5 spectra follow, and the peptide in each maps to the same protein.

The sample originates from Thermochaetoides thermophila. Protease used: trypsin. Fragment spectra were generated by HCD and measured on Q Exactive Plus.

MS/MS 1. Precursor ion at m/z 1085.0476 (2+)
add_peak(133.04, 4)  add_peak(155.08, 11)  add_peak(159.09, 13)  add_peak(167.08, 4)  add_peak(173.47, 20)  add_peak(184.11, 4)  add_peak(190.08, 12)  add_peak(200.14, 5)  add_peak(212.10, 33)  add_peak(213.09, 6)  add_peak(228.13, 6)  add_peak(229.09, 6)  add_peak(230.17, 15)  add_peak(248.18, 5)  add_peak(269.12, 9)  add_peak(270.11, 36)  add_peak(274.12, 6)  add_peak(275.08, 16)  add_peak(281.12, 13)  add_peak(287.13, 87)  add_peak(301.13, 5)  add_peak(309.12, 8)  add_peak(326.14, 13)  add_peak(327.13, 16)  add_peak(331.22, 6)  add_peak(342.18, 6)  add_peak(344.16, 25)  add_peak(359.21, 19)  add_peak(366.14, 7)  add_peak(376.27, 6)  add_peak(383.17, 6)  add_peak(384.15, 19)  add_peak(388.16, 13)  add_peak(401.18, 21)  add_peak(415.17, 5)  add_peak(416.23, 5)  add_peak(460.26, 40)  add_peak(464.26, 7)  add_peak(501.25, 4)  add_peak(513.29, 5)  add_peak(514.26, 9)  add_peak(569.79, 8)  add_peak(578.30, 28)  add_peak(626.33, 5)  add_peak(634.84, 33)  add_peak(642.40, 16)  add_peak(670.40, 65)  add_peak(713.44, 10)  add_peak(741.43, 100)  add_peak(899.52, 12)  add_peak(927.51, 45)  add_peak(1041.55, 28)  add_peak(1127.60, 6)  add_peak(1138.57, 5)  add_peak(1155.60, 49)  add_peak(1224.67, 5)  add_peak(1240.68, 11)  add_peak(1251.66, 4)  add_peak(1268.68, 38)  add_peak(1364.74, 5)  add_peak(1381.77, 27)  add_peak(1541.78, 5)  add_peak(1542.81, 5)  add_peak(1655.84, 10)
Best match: [+229.1629]-ETPIAWNNLLC[+57.0215]NIGGPNG
Certainty: very strong
Interpreted peaks:
add_peak(133.04, 4) [immonium C(cam)]  add_peak(155.08, 11) [internal GP]  add_peak(159.09, 13) [immonium W]  add_peak(167.08, 4) [?]  add_peak(173.47, 20) [?]  add_peak(184.11, 4) [internal PN-CO]  add_peak(190.08, 12) [y2]  add_peak(200.14, 5) [internal NL-CO]  add_peak(212.10, 33) [internal PN]  add_peak(213.09, 6) [?]  add_peak(228.13, 6) [internal NL]  add_peak(229.09, 6) [internal NN]  add_peak(230.17, 15) [intact tag]  add_peak(248.18, 5) [?]  add_peak(269.12, 9) [y3-H2O]  add_peak(270.11, 36) [y3-NH3]  add_peak(274.12, 6) [internal LC[+57.0215]]  add_peak(275.08, 16) [internal C[+57.0215]N]  add_peak(281.12, 13) [?]  add_peak(287.13, 87) [y3]  add_peak(301.13, 5) [internal WN]  add_peak(309.12, 8) [?]  add_peak(326.14, 13) [y4-H2O]  add_peak(327.13, 16) [y4-NH3]  add_peak(331.22, 6) [a1]  add_peak(342.18, 6) [internal NNL]  add_peak(344.16, 25) [y4]  add_peak(359.21, 19) [b1]  add_peak(366.14, 7) [?]  add_peak(376.27, 6) [?]  add_peak(383.17, 6) [?]  add_peak(384.15, 19) [y5-NH3]  add_peak(388.16, 13) [internal LC[+57.0215]N]  add_peak(401.18, 21) [y5]  add_peak(415.17, 5) [internal WNN]  add_peak(416.23, 5) [?]  add_peak(460.26, 40) [b2]  add_peak(464.26, 7) [?]  add_peak(501.25, 4) [internal NLLC[+57.0215]]  add_peak(513.29, 5) [?]  add_peak(514.26, 9) [y6]  add_peak(569.79, 8) [?]  add_peak(578.30, 28) [?]  add_peak(626.33, 5) [?]  add_peak(634.84, 33) [?]  add_peak(642.40, 16) [a4]  add_peak(670.40, 65) [b4]  add_peak(713.44, 10) [a5]  add_peak(741.43, 100) [b5]  add_peak(899.52, 12) [a6]  add_peak(927.51, 45) [b6]  add_peak(1041.55, 28) [b7]  add_peak(1127.60, 6) [a8]  add_peak(1138.57, 5) [b8-NH3]  add_peak(1155.60, 49) [b8]  add_peak(1224.67, 5) [?]  add_peak(1240.68, 11) [a9]  add_peak(1251.66, 4) [b9-NH3]  add_peak(1268.68, 38) [b9]  add_peak(1364.74, 5) [b10-NH3]  add_peak(1381.77, 27) [b10]  add_peak(1541.78, 5) [b11]  add_peak(1542.81, 5) [?]  add_peak(1655.84, 10) [b12]

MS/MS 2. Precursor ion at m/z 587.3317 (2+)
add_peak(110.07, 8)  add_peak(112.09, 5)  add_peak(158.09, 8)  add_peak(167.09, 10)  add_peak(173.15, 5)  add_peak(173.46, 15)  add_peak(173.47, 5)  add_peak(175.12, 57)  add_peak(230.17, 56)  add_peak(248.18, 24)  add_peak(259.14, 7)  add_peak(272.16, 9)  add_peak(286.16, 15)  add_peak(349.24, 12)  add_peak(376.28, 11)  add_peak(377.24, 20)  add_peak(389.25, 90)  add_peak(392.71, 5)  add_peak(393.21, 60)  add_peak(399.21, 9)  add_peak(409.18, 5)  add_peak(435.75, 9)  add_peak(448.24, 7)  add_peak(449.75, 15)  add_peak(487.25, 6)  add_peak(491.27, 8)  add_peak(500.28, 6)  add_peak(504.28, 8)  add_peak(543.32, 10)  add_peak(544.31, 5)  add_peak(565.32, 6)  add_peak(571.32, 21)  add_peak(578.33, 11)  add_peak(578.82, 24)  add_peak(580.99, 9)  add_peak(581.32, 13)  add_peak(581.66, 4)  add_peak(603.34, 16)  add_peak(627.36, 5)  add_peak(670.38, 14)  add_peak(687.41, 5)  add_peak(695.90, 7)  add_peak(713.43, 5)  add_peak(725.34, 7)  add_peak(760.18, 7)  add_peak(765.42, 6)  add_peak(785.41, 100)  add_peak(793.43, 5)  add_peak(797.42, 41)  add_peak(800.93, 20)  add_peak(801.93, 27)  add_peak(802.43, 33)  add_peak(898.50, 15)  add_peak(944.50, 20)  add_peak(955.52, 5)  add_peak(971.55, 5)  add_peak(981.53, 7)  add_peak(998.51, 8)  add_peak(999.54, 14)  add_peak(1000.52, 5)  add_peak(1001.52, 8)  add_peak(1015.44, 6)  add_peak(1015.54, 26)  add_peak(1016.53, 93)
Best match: [+229.1629]-FH[+57.0215]VDLTR
Certainty: strong
Interpreted peaks:
add_peak(110.07, 8) [immonium H]  add_peak(112.09, 5) [immonium R-NH3]  add_peak(158.09, 8) [y1-NH3]  add_peak(167.09, 10) [?]  add_peak(173.15, 5) [?]  add_peak(173.46, 15) [?]  add_peak(173.47, 5) [?]  add_peak(175.12, 57) [y1]  add_peak(230.17, 56) [intact tag]  add_peak(248.18, 24) [?]  add_peak(259.14, 7) [y2-NH3]  add_peak(272.16, 9) [?]  add_peak(286.16, 15) [?]  add_peak(349.24, 12) [a1]  add_peak(376.28, 11) [?]  add_peak(377.24, 20) [b1]  add_peak(389.25, 90) [y3]  add_peak(392.71, 5) [?]  add_peak(393.21, 60) [b4²⁺]  add_peak(399.21, 9) [y6²⁺]  add_peak(409.18, 5) [internal H[+57.0215]VD]  add_peak(435.75, 9) [?]  add_peak(448.24, 7) [?]  add_peak(449.75, 15) [b5²⁺]  add_peak(487.25, 6) [y4-NH3]  add_peak(491.27, 8) [b6-H2O²⁺]  add_peak(500.28, 6) [b6²⁺]  add_peak(504.28, 8) [y4]  add_peak(543.32, 10) [a2]  add_peak(544.31, 5) [?]  add_peak(565.32, 6) [?]  add_peak(571.32, 21) [b2]  add_peak(578.33, 11) [precursor-H2O²⁺]  add_peak(578.82, 24) [precursor-NH3²⁺]  add_peak(580.99, 9) [?]  add_peak(581.32, 13) [?]  add_peak(581.66, 4) [?]  add_peak(603.34, 16) [y5]  add_peak(627.36, 5) [?]  add_peak(670.38, 14) [b3]  add_peak(687.41, 5) [?]  add_peak(695.90, 7) [?]  add_peak(713.43, 5) [?]  add_peak(725.34, 7) [?]  add_peak(760.18, 7) [?]  add_peak(765.42, 6) [?]  add_peak(785.41, 100) [b4]  add_peak(793.43, 5) [?]  add_peak(797.42, 41) [y6]  add_peak(800.93, 20) [?]  add_peak(801.93, 27) [?]  add_peak(802.43, 33) [?]  add_peak(898.50, 15) [b5]  add_peak(944.50, 20) [?]  add_peak(955.52, 5) [?]  add_peak(971.55, 5) [a6]  add_peak(981.53, 7) [b6-H2O]  add_peak(998.51, 8) [?]  add_peak(999.54, 14) [b6]  add_peak(1000.52, 5) [?]  add_peak(1001.52, 8) [?]  add_peak(1015.44, 6) [?]  add_peak(1015.54, 26) [?]  add_peak(1016.53, 93) [?]

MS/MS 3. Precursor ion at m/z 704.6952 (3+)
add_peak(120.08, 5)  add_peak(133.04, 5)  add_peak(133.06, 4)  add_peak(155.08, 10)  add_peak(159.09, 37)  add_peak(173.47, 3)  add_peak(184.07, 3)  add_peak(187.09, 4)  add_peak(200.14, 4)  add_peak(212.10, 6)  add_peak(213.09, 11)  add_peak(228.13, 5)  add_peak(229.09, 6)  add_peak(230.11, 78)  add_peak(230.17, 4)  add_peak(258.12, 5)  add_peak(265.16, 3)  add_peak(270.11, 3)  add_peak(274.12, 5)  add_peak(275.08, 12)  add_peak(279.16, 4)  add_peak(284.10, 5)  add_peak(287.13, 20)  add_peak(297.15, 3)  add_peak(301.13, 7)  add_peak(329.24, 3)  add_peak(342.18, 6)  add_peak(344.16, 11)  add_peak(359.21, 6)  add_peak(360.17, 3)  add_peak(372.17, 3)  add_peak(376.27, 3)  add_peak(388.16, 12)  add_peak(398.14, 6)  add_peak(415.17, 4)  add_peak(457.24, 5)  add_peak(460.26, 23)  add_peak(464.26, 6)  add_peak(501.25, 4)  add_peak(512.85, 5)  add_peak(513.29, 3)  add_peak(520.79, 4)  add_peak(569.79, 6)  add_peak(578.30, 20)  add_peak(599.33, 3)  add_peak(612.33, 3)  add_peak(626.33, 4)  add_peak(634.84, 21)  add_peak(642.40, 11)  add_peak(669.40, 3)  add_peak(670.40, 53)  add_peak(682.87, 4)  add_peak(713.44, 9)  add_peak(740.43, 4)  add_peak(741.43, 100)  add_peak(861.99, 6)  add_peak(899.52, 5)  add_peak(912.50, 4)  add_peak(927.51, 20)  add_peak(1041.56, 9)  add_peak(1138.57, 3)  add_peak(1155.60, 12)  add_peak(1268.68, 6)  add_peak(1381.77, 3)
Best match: [+229.1629]-ETPIAWNNLLC[+57.0215]NIGGPN
Certainty: very strong
Interpreted peaks:
add_peak(120.08, 5) [?]  add_peak(133.04, 5) [immonium C(cam)]  add_peak(133.06, 4) [y1]  add_peak(155.08, 10) [internal GP]  add_peak(159.09, 37) [immonium W]  add_peak(173.47, 3) [?]  add_peak(184.07, 3) [?]  add_peak(187.09, 4) [?]  add_peak(200.14, 4) [internal NL-CO]  add_peak(212.10, 6) [y2-H2O]  add_peak(213.09, 11) [y2-NH3]  add_peak(228.13, 5) [internal NL]  add_peak(229.09, 6) [internal NN]  add_peak(230.11, 78) [y2]  add_peak(230.17, 4) [intact tag]  add_peak(258.12, 5) [internal AW]  add_peak(265.16, 3) [?]  add_peak(270.11, 3) [y3-NH3]  add_peak(274.12, 5) [internal LC[+57.0215]]  add_peak(275.08, 12) [internal C[+57.0215]N]  add_peak(279.16, 4) [?]  add_peak(284.10, 5) [?]  add_peak(287.13, 20) [y3]  add_peak(297.15, 3) [?]  add_peak(301.13, 7) [internal WN]  add_peak(329.24, 3) [?]  add_peak(342.18, 6) [internal NNL]  add_peak(344.16, 11) [y4]  add_peak(359.21, 6) [b1]  add_peak(360.17, 3) [?]  add_peak(372.17, 3) [internal AWN]  add_peak(376.27, 3) [?]  add_peak(388.16, 12) [internal LC[+57.0215]N]  add_peak(398.14, 6) [?]  add_peak(415.17, 4) [internal WNN]  add_peak(457.24, 5) [y5]  add_peak(460.26, 23) [b2]  add_peak(464.26, 6) [?]  add_peak(501.25, 4) [internal NLLC[+57.0215]]  add_peak(512.85, 5) [?]  add_peak(513.29, 3) [?]  add_peak(520.79, 4) [?]  add_peak(569.79, 6) [?]  add_peak(578.30, 20) [?]  add_peak(599.33, 3) [?]  add_peak(612.33, 3) [?]  add_peak(626.33, 4) [?]  add_peak(634.84, 21) [?]  add_peak(642.40, 11) [a4]  add_peak(669.40, 3) [?]  add_peak(670.40, 53) [b4]  add_peak(682.87, 4) [?]  add_peak(713.44, 9) [a5]  add_peak(740.43, 4) [?]  add_peak(741.43, 100) [b5]  add_peak(861.99, 6) [?]  add_peak(899.52, 5) [a6]  add_peak(912.50, 4) [?]  add_peak(927.51, 20) [b6]  add_peak(1041.56, 9) [b7]  add_peak(1138.57, 3) [b8-NH3]  add_peak(1155.60, 12) [b8]  add_peak(1268.68, 6) [b9]  add_peak(1381.77, 3) [b10]

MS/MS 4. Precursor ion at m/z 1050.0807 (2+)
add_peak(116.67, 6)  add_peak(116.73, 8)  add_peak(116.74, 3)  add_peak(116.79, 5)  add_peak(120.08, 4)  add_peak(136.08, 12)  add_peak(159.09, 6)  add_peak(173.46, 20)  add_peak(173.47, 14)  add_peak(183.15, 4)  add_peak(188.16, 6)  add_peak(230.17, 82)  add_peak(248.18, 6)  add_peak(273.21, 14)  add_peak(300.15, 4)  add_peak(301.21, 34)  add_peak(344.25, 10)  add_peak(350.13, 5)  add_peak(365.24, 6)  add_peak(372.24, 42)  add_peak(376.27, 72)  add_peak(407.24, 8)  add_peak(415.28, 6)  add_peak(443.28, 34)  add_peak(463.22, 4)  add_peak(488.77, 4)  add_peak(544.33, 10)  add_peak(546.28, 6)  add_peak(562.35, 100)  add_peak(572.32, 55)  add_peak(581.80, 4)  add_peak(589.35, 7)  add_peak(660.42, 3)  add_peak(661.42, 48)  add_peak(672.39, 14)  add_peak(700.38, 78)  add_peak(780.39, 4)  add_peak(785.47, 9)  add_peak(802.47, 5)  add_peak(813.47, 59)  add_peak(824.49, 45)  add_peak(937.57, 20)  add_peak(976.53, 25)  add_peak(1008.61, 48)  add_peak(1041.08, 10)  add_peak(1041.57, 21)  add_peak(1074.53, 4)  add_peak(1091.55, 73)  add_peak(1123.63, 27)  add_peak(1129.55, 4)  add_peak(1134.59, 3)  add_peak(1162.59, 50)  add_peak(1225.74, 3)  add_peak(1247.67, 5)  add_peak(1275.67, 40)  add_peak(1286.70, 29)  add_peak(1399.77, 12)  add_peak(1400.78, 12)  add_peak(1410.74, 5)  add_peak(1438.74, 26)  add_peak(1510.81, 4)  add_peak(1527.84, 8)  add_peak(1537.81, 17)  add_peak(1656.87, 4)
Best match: [+229.1629]-AAAEQLYDALYVWK[+229.1629]
Certainty: very strong
Interpreted peaks:
add_peak(116.67, 6) [?]  add_peak(116.73, 8) [?]  add_peak(116.74, 3) [?]  add_peak(116.79, 5) [?]  add_peak(120.08, 4) [?]  add_peak(136.08, 12) [immonium Y]  add_peak(159.09, 6) [immonium W]  add_peak(173.46, 20) [?]  add_peak(173.47, 14) [?]  add_peak(183.15, 4) [?]  add_peak(188.16, 6) [?]  add_peak(230.17, 82) [intact tag]  add_peak(248.18, 6) [?]  add_peak(273.21, 14) [a1]  add_peak(300.15, 4) [internal DAL]  add_peak(301.21, 34) [b1]  add_peak(344.25, 10) [a2]  add_peak(350.13, 5) [internal YDA]  add_peak(365.24, 6) [?]  add_peak(372.24, 42) [b2]  add_peak(376.27, 72) [y1]  add_peak(407.24, 8) [?]  add_peak(415.28, 6) [a3]  add_peak(443.28, 34) [b3]  add_peak(463.22, 4) [internal LYDA]  add_peak(488.77, 4) [?]  add_peak(544.33, 10) [a4]  add_peak(546.28, 6) [?]  add_peak(562.35, 100) [y2]  add_peak(572.32, 55) [b4]  add_peak(581.80, 4) [?]  add_peak(589.35, 7) [?]  add_peak(660.42, 3) [?]  add_peak(661.42, 48) [y3]  add_peak(672.39, 14) [a5]  add_peak(700.38, 78) [b5]  add_peak(780.39, 4) [?]  add_peak(785.47, 9) [a6]  add_peak(802.47, 5) [?]  add_peak(813.47, 59) [b6]  add_peak(824.49, 45) [y4]  add_peak(937.57, 20) [y5]  add_peak(976.53, 25) [b7]  add_peak(1008.61, 48) [y6]  add_peak(1041.08, 10) [precursor-H2O²⁺]  add_peak(1041.57, 21) [precursor-NH3²⁺]  add_peak(1074.53, 4) [b8-NH3]  add_peak(1091.55, 73) [b8]  add_peak(1123.63, 27) [y7]  add_peak(1129.55, 4) [?]  add_peak(1134.59, 3) [a9]  add_peak(1162.59, 50) [b9]  add_peak(1225.74, 3) [?]  add_peak(1247.67, 5) [a10]  add_peak(1275.67, 40) [b10]  add_peak(1286.70, 29) [y8]  add_peak(1399.77, 12) [y9]  add_peak(1400.78, 12) [y9 13C]  add_peak(1410.74, 5) [a11]  add_peak(1438.74, 26) [b11]  add_peak(1510.81, 4) [y10-NH3]  add_peak(1527.84, 8) [y10]  add_peak(1537.81, 17) [b12]  add_peak(1656.87, 4) [y11]

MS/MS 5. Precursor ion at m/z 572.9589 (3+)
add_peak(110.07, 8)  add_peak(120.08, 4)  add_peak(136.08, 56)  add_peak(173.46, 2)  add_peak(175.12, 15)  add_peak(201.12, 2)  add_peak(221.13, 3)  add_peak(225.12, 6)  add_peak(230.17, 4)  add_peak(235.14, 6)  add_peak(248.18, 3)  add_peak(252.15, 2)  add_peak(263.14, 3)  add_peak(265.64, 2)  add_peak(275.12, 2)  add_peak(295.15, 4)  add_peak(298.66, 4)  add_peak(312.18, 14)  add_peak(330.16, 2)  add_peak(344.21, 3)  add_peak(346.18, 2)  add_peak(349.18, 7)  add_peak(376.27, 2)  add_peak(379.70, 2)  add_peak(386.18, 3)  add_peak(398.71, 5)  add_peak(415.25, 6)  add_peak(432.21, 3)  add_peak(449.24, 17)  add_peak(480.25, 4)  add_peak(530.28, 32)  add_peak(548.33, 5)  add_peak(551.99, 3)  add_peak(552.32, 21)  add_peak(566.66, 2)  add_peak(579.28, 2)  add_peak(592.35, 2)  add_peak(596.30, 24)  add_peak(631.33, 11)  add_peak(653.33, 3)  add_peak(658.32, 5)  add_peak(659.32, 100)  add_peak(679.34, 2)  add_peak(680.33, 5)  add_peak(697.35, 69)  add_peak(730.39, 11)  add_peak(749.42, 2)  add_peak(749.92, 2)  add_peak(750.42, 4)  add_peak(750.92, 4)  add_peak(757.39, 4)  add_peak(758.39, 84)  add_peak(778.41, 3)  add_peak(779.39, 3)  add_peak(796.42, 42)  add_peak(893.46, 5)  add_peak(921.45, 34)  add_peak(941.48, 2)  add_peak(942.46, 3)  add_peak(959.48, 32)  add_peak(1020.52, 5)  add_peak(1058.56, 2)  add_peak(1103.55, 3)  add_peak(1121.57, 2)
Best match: [+229.1629]-NAN[+0.9840]EVYVTFHHR
Certainty: very strong
Interpreted peaks:
add_peak(110.07, 8) [immonium H]  add_peak(120.08, 4) [immonium F]  add_peak(136.08, 56) [immonium Y]  add_peak(173.46, 2) [?]  add_peak(175.12, 15) [y1]  add_peak(201.12, 2) [internal VT]  add_peak(221.13, 3) [?]  add_peak(225.12, 6) [y3²⁺]  add_peak(230.17, 4) [intact tag]  add_peak(235.14, 6) [internal VY-CO]  add_peak(248.18, 3) [?]  add_peak(252.15, 2) [?]  add_peak(263.14, 3) [internal VY]  add_peak(265.64, 2) [?]  add_peak(275.12, 2) [internal HH]  add_peak(295.15, 4) [y2-NH3]  add_peak(298.66, 4) [y4²⁺]  add_peak(312.18, 14) [y2]  add_peak(330.16, 2) [?]  add_peak(344.21, 3) [b1]  add_peak(346.18, 2) [?]  add_peak(349.18, 7) [y5²⁺]  add_peak(376.27, 2) [?]  add_peak(379.70, 2) [?]  add_peak(386.18, 3) [internal TFH]  add_peak(398.71, 5) [y6²⁺]  add_peak(415.25, 6) [b2]  add_peak(432.21, 3) [y3-NH3]  add_peak(449.24, 17) [y3]  add_peak(480.25, 4) [y7²⁺]  add_peak(530.28, 32) [b3]  add_peak(548.33, 5) [?]  add_peak(551.99, 3) [?]  add_peak(552.32, 21) [?]  add_peak(566.66, 2) [?]  add_peak(579.28, 2) [y4-NH3]  add_peak(592.35, 2) [?]  add_peak(596.30, 24) [y4]  add_peak(631.33, 11) [a4]  add_peak(653.33, 3) [?]  add_peak(658.32, 5) [?]  add_peak(659.32, 100) [b4]  add_peak(679.34, 2) [y5-H2O]  add_peak(680.33, 5) [y5-NH3]  add_peak(697.35, 69) [y5]  add_peak(730.39, 11) [a5]  add_peak(749.42, 2) [?]  add_peak(749.92, 2) [?]  add_peak(750.42, 4) [?]  add_peak(750.92, 4) [?]  add_peak(757.39, 4) [?]  add_peak(758.39, 84) [b5]  add_peak(778.41, 3) [y6-H2O]  add_peak(779.39, 3) [y6-NH3]  add_peak(796.42, 42) [y6]  add_peak(893.46, 5) [a6]  add_peak(921.45, 34) [b6]  add_peak(941.48, 2) [y7-H2O]  add_peak(942.46, 3) [y7-NH3]  add_peak(959.48, 32) [y7]  add_peak(1020.52, 5) [b7]  add_peak(1058.56, 2) [y8]  add_peak(1103.55, 3) [b8-H2O]  add_peak(1121.57, 2) [b8]

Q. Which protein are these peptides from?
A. Glucoamylase (CTHT_0002240, G0RZA2, Chaetomium thermophilum).

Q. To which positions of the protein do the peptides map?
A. ETPIAWNNLLCNIGGPN (75-91), ETPIAWNNLLCNIGGPNG (75-92), FHVDLTR (176-182), AAAEQLYDALYVWK (394-407), NANEVYVTFHHR (561-572).

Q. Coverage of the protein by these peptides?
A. Residue count: 51 covered of 667 total (8%).